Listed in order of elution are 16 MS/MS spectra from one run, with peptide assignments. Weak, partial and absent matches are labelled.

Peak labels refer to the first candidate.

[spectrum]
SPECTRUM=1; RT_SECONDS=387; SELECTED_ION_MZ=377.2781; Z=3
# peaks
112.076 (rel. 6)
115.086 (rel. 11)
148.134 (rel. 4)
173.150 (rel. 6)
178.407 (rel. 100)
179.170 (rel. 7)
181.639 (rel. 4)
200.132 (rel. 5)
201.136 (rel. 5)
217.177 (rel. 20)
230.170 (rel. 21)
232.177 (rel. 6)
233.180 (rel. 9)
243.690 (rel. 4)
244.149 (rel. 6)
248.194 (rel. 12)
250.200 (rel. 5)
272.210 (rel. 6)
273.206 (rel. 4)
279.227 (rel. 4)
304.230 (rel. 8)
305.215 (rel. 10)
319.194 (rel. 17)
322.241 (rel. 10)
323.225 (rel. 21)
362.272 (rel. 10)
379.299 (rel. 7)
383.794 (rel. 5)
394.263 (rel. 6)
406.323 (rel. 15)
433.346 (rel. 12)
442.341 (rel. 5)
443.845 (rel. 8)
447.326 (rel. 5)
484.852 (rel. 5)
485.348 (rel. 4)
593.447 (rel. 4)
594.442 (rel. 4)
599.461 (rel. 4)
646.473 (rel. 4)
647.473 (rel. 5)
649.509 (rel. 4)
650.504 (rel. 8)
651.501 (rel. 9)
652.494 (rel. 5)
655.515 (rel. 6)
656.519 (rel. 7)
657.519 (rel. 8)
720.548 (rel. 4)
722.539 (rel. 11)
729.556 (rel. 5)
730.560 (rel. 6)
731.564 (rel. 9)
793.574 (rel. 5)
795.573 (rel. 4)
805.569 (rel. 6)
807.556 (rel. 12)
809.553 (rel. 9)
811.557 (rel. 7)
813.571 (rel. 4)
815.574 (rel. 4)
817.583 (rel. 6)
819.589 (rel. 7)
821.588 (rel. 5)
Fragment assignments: -
Call: no peptide assigned
Observed mass: 1128.812 Da

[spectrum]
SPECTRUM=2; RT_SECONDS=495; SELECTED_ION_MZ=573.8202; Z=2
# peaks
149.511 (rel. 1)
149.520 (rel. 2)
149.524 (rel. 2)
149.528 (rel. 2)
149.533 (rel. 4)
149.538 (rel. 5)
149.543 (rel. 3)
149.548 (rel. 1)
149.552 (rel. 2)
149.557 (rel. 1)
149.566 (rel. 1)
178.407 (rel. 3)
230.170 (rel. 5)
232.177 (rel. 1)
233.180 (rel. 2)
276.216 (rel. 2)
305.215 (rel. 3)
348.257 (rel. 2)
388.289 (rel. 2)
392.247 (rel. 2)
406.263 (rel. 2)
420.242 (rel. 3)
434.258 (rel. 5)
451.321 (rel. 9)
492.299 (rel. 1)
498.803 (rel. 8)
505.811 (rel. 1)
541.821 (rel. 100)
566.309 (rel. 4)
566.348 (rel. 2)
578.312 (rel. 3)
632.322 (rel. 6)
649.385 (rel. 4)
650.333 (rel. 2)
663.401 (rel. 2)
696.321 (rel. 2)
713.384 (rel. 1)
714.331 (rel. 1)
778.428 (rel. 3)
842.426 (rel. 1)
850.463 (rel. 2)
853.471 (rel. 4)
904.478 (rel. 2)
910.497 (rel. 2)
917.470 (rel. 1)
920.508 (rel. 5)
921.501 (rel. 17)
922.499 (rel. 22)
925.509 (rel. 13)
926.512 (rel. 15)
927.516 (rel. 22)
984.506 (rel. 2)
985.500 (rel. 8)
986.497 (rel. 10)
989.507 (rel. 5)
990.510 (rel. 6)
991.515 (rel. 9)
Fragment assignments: -
Call: not identified
Observed mass: 1145.626 Da

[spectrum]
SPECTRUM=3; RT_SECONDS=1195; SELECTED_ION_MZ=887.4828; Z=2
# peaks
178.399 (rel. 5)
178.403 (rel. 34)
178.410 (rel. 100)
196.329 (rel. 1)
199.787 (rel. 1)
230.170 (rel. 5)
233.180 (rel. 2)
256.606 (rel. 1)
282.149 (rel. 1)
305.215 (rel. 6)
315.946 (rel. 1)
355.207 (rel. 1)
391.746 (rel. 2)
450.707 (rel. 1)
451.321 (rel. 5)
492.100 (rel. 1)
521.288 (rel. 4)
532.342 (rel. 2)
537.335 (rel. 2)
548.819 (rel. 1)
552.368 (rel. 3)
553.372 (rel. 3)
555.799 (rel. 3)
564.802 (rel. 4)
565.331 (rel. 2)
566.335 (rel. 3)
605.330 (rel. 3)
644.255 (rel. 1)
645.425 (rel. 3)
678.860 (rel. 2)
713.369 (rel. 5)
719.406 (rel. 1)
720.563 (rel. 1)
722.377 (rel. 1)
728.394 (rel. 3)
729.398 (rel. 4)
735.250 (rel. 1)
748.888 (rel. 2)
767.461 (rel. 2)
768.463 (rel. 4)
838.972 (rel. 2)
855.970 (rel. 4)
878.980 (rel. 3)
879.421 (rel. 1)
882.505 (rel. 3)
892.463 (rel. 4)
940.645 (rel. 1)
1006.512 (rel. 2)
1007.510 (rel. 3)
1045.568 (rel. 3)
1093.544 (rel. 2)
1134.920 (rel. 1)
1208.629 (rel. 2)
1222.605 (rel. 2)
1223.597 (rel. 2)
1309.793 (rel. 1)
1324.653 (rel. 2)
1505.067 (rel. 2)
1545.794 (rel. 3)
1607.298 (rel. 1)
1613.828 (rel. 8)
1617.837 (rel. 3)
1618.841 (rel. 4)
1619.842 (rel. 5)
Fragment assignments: -
Call: no reliable match
Observed mass: 1772.951 Da

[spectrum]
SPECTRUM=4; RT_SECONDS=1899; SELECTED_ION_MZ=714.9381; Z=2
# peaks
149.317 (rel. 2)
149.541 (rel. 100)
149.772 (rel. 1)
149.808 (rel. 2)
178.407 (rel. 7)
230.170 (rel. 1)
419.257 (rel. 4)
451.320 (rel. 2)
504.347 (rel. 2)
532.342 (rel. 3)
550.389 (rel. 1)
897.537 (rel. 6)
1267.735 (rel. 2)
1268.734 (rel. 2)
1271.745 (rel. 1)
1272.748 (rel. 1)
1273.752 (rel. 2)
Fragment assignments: y1 451.320, y2 550.389, y5 897.537, b1 419.257, b2 532.342, a2 504.347
Call: [TMTpro]-NIPSYVK[TMTpro]
Match confidence: 85%
Not ruled out: n/a
Theoretical neutral mass: 1427.8633 Da | Share of listed intensity explained: 13% | Taxon: Homo sapiens | Observed mass: 1427.862 Da

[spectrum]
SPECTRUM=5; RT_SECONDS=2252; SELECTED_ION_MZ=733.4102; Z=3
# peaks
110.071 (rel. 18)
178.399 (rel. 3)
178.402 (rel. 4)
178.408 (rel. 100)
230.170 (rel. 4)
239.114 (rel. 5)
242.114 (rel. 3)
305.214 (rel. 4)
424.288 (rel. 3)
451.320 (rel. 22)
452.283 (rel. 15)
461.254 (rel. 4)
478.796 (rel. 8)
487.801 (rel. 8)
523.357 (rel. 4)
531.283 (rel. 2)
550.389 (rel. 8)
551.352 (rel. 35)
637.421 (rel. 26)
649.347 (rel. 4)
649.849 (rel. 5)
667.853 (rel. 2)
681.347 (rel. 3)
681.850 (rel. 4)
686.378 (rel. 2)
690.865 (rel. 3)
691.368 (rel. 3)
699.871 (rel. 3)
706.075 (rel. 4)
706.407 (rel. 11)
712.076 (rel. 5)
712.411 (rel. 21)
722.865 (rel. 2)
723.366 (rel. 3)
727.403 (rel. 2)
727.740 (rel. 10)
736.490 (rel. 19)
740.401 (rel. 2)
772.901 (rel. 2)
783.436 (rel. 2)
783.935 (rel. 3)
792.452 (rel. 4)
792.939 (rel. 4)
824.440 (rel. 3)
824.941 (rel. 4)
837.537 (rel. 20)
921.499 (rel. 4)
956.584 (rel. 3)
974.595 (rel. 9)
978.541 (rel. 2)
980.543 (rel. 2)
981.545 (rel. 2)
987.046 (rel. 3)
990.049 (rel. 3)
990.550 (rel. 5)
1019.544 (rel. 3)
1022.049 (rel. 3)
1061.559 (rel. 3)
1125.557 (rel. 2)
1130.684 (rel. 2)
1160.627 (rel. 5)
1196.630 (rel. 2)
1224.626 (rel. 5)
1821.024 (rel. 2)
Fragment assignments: -
Call: unknown
Observed mass: 2197.209 Da

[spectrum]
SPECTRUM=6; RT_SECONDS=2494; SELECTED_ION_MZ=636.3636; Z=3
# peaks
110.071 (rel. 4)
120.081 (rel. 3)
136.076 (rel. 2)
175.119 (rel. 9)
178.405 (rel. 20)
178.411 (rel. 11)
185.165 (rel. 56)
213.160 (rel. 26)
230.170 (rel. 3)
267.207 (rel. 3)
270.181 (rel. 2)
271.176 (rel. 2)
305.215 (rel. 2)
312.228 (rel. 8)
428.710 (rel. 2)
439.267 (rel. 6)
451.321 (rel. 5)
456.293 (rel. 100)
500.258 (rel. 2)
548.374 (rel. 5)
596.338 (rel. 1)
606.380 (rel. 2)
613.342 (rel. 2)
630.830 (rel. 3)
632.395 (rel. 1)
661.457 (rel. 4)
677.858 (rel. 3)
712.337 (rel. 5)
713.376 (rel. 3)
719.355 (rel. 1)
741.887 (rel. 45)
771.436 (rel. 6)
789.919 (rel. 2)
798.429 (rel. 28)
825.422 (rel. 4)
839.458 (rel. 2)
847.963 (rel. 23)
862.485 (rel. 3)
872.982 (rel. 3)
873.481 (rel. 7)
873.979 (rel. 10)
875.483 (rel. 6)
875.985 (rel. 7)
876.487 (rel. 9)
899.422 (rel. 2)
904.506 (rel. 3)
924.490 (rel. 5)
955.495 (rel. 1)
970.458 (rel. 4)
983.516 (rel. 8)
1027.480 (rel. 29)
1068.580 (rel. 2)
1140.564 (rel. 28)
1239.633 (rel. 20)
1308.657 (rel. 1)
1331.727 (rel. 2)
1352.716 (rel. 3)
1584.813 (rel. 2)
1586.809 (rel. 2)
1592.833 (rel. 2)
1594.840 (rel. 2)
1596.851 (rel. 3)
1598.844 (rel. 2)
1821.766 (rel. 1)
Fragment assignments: -
Call: no confident match
Observed mass: 1906.069 Da

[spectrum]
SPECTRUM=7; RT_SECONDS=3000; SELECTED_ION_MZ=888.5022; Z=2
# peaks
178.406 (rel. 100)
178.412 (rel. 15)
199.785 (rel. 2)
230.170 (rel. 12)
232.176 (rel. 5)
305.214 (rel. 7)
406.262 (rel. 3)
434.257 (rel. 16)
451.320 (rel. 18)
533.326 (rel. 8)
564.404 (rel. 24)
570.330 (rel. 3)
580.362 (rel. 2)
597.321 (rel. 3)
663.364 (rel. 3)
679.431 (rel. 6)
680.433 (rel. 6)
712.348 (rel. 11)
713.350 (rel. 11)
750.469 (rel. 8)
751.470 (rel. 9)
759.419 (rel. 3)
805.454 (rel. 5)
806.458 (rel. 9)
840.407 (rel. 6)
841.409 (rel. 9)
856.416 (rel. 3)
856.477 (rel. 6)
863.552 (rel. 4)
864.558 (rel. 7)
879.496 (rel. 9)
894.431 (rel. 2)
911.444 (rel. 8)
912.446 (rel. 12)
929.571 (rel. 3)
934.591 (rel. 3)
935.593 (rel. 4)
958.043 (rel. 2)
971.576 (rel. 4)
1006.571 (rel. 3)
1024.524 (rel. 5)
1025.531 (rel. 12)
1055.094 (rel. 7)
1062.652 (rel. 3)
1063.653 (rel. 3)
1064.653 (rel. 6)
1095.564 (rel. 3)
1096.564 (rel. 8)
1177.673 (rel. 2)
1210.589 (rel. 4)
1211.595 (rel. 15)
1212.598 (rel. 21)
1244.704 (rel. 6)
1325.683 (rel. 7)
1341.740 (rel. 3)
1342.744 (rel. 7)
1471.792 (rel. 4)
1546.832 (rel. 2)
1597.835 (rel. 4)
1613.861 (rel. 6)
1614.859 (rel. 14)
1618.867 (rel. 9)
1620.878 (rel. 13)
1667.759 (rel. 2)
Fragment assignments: -
Call: not identified
Observed mass: 1774.990 Da
Some peaks fit a peptide that may have been co-isolated: [TMTpro]-EYDQALADLK[TMTpro] (2+, m/z 887.50): y1 451.320, y2 564.404, b2 597.321, y3 679.431, b3 712.348, y4 750.469, b4 840.407, y5 863.552, b5 911.444, y6 934.591, b6 1024.524, y7 1062.652, b7 1095.564, y8 1177.673, b8 1210.589

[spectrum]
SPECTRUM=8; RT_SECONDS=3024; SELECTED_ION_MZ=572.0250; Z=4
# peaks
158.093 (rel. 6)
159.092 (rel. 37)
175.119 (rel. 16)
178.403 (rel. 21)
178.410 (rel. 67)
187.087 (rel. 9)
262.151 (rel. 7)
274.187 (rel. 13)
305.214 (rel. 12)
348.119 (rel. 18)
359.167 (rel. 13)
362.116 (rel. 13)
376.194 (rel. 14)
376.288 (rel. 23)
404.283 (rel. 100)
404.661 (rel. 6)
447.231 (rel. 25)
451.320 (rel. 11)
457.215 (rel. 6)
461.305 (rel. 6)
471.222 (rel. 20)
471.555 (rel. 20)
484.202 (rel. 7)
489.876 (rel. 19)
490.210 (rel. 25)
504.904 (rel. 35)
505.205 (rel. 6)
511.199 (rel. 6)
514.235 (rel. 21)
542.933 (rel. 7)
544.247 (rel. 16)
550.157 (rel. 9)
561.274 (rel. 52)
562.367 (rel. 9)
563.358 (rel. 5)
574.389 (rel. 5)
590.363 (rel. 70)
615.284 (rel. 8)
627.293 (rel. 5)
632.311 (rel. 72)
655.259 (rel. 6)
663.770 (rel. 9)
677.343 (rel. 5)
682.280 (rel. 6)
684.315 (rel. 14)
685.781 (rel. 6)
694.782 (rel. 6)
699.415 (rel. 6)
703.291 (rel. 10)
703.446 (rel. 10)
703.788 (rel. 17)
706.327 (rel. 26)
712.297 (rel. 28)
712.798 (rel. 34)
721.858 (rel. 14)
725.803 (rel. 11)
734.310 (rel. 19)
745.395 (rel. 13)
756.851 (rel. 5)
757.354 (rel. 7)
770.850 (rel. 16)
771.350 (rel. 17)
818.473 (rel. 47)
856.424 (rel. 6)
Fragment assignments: -
Call: unidentified
Observed mass: 2284.071 Da

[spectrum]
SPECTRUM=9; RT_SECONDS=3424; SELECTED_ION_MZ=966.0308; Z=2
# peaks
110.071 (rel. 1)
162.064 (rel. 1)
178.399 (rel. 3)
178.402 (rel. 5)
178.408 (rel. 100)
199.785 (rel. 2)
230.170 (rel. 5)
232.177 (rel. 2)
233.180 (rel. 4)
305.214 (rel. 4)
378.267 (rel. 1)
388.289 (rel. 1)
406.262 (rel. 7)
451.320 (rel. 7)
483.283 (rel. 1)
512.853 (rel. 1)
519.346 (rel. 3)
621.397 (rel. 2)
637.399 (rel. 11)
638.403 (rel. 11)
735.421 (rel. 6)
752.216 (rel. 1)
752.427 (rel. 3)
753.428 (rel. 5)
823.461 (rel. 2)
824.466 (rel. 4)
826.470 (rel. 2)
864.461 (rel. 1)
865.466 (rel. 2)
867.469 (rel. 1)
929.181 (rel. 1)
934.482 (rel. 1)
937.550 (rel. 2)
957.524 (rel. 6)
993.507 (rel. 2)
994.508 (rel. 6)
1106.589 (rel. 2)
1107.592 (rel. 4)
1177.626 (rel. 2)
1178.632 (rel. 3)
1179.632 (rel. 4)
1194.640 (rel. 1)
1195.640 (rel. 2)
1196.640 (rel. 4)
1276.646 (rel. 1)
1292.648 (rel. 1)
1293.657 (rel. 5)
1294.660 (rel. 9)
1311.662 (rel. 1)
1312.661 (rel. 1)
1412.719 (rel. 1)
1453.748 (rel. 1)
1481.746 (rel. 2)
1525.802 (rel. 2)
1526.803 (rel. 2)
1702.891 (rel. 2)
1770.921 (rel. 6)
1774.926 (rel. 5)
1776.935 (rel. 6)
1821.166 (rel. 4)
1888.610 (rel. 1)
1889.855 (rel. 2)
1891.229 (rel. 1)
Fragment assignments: -
Call: unknown
Observed mass: 1930.047 Da

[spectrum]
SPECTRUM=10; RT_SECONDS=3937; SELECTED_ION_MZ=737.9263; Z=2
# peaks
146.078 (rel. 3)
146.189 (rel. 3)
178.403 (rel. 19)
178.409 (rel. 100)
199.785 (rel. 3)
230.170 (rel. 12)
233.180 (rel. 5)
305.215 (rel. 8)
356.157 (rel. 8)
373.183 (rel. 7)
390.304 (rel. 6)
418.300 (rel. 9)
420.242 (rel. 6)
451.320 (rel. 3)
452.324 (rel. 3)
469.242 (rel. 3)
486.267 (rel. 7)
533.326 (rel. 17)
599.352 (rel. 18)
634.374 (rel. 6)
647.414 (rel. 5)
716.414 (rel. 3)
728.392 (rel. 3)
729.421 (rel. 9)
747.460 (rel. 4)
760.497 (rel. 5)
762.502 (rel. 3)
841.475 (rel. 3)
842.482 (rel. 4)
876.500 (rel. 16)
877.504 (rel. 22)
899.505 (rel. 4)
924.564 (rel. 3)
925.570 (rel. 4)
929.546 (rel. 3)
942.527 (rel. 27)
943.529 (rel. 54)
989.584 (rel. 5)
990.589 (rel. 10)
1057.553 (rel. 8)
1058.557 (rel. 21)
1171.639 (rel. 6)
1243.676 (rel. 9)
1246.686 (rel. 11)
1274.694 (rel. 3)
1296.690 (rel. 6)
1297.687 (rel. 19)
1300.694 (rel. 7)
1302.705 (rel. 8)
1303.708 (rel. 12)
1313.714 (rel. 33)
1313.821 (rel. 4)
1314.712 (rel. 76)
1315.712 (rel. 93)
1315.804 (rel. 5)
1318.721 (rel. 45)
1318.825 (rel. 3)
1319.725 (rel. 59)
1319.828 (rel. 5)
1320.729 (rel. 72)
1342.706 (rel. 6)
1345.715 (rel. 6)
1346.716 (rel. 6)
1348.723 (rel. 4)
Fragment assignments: -
Call: no confident match
Observed mass: 1473.838 Da

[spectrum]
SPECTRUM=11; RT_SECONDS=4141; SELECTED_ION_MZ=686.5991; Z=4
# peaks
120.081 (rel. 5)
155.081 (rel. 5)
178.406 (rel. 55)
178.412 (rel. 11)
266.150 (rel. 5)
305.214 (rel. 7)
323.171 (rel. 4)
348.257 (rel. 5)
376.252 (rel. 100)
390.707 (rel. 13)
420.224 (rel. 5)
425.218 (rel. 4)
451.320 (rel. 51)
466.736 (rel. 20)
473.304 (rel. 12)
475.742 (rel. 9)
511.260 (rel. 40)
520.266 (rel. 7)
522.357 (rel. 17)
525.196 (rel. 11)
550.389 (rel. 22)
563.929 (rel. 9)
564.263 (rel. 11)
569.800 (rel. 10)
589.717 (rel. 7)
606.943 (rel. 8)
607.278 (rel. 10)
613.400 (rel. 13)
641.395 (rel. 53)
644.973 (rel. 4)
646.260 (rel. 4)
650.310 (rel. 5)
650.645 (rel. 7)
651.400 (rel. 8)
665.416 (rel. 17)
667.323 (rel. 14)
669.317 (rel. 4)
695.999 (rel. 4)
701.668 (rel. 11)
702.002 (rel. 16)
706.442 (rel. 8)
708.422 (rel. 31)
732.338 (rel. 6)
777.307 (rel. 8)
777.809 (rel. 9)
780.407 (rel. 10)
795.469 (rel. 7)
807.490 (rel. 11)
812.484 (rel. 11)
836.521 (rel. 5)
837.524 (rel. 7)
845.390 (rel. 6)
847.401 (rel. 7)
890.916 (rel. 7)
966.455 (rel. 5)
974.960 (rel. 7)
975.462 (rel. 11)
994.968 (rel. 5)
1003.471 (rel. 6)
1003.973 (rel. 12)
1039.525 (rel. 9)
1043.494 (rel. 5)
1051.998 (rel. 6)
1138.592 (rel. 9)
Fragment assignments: -
Call: none found
Observed mass: 2742.367 Da

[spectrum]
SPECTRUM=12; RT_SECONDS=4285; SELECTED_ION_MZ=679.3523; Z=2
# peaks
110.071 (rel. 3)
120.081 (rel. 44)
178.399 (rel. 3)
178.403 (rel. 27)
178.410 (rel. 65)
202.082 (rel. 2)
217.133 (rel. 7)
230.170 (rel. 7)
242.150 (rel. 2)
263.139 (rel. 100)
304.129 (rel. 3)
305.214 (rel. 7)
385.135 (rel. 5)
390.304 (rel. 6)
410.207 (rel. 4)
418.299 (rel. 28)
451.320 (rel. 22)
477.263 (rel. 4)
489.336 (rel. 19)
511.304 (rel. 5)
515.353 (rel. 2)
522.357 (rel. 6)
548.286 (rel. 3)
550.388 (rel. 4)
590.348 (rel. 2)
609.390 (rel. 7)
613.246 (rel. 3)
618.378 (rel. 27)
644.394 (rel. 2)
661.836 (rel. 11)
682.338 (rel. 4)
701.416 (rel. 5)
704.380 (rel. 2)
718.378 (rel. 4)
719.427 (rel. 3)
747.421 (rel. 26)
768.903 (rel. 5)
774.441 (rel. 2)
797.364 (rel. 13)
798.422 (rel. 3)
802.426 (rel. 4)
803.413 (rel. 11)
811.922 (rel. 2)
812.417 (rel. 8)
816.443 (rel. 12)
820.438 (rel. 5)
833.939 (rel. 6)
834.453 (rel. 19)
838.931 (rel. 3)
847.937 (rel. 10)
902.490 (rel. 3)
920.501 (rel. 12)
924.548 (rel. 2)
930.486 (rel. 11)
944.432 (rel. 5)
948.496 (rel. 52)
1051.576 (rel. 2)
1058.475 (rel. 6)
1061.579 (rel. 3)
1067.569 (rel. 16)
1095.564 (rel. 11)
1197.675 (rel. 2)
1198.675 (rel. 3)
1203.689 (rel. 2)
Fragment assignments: -
Call: not identified
Observed mass: 1356.690 Da

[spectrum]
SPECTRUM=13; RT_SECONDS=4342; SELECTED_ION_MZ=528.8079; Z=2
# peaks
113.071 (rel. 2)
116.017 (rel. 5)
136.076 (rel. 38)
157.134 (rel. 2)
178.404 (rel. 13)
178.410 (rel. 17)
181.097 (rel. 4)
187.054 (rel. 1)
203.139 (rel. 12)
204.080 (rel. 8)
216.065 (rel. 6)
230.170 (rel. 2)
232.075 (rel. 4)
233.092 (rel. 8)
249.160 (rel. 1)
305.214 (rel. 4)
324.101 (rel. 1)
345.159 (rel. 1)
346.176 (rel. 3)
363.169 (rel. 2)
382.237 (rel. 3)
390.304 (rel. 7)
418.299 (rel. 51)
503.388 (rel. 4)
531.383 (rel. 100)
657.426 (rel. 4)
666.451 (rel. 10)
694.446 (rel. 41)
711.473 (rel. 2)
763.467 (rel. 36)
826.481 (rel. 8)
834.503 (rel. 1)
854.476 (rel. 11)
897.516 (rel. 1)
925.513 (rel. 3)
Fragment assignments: -
Call: unknown
Observed mass: 1055.601 Da

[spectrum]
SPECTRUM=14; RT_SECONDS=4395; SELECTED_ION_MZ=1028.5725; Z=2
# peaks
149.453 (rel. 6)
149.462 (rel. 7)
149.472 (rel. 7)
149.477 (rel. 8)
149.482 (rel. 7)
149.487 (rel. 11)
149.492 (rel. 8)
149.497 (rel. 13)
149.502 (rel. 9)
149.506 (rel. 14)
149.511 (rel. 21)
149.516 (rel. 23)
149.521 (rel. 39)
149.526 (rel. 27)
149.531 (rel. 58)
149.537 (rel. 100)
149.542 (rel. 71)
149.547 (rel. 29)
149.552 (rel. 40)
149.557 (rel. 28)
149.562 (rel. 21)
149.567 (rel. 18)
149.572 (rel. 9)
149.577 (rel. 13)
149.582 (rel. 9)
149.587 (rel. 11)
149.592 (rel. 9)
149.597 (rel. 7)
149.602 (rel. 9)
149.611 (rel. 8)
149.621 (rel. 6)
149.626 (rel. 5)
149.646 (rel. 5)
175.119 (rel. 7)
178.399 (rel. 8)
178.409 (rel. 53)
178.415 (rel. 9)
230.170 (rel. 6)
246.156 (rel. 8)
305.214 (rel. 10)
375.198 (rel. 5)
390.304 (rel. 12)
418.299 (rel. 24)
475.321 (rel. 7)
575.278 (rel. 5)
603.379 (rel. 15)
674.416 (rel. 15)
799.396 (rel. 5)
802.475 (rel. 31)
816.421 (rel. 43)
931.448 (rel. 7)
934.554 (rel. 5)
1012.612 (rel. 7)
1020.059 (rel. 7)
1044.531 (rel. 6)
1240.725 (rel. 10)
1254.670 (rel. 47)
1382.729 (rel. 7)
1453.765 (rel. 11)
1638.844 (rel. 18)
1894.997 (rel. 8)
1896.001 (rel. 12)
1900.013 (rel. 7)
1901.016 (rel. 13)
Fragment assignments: -
Call: not identified
Observed mass: 2055.130 Da

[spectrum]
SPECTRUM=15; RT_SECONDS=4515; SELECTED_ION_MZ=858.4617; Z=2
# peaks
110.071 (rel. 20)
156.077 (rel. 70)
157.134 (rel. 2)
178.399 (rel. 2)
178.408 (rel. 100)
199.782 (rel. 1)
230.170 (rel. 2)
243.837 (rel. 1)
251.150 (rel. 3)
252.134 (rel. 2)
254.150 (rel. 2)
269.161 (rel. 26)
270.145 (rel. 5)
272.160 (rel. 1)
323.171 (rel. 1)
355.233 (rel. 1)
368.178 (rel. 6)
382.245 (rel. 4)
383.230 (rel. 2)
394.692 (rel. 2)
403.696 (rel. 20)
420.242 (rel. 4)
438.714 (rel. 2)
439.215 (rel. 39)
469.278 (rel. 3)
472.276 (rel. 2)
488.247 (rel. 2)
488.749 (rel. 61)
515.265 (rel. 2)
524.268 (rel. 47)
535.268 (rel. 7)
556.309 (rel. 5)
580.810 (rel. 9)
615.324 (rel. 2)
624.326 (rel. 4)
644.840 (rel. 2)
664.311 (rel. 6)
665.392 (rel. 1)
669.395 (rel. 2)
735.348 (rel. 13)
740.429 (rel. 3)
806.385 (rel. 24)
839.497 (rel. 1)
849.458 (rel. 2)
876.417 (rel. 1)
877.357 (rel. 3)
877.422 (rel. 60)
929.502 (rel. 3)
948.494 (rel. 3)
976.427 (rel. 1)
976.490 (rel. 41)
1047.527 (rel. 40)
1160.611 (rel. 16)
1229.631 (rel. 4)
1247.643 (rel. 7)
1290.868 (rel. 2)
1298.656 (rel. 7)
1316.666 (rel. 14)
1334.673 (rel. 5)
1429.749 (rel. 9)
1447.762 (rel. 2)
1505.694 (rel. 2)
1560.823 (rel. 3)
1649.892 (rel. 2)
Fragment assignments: -
Call: no reliable match
Observed mass: 1714.909 Da

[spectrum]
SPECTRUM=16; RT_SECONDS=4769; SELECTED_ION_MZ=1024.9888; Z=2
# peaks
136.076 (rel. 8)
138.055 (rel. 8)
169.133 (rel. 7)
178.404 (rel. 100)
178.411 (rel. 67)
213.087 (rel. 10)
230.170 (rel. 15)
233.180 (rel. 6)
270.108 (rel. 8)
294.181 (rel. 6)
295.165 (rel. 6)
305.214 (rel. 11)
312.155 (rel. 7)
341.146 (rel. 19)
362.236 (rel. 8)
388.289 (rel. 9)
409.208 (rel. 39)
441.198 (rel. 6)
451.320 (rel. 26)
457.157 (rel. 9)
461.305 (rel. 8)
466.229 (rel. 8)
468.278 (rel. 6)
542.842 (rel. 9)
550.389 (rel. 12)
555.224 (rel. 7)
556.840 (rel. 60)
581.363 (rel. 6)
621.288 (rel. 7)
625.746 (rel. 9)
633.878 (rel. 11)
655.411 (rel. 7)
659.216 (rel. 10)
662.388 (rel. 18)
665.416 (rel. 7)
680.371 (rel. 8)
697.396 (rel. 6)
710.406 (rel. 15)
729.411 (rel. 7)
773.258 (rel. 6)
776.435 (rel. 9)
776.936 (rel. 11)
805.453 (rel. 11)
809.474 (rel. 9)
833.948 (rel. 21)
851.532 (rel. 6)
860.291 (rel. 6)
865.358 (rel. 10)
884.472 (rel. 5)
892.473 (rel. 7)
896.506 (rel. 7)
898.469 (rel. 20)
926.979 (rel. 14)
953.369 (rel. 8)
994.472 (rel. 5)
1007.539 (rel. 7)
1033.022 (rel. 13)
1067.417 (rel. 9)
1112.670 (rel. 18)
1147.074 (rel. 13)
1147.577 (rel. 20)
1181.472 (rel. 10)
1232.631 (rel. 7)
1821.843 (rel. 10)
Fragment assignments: -
Call: no reliable match
Observed mass: 2047.963 Da

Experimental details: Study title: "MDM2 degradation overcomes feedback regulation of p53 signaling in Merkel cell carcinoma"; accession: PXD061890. Organism: Homo sapiens. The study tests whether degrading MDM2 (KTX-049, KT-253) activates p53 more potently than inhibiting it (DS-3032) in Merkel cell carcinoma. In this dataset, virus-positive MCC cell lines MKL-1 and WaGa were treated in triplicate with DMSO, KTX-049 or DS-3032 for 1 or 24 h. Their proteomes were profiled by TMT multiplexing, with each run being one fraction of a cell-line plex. The peptides come from proteins digested with trypsin. The instrument in this experiment was Orbitrap Fusion Lumos; ions were fragmented by HCD.